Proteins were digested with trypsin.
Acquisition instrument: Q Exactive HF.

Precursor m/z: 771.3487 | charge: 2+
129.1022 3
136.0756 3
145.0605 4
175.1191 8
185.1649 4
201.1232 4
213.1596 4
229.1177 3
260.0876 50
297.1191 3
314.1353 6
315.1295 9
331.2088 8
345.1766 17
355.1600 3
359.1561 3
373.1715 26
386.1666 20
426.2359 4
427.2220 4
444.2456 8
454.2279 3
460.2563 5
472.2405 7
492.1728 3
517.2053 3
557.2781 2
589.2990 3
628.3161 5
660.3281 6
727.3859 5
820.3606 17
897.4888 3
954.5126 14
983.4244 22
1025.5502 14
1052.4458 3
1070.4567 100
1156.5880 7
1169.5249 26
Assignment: SGDLVSYC[Carbamidomethyl]AEEGVR (confident, 99%)
Modified residues: carbamidomethylation on C8
Elemental formula: C63H100N18O25S
Error: +0.0 ppm
Intensity explained: 75%
Backbone bonds with an ion: 11 of 13
Precursor neutral mass: 1540.683 Da
Order not fixed by the main ion series: S1-G2, G12-V13
Fragment assignments:
129.1022 3 n/a
136.0756 3 Imm-Y
145.0605 4 b2
175.1191 8 y1
185.1649 4 int(LV-CO)
201.1232 4 int(DL-CO)
213.1596 4 int(LV)
229.1177 3 int(DL)
260.0876 50 b3
297.1191 3 n/a
314.1353 6 n/a
315.1295 9 n/a
331.2088 8 y3
345.1766 17 a4
355.1600 3 b4-H2O
359.1561 3 n/a
373.1715 26 b4
386.1666 20 n/a
426.2359 4 n/a
427.2220 4 n/a
444.2456 8 a5
454.2279 3 b5-H2O
460.2563 5 y4
472.2405 7 b5
492.1728 3 n/a
517.2053 3 n/a
557.2781 2 n/a
589.2990 3 y5
628.3161 5 n/a
660.3281 6 y6
727.3859 5 n/a
820.3606 17 y7
897.4888 3 n/a
954.5126 14 n/a
983.4244 22 y8
1025.5502 14 n/a
1052.4458 3 y9-H2O
1070.4567 100 y9
1156.5880 7 n/a
1169.5249 26 y10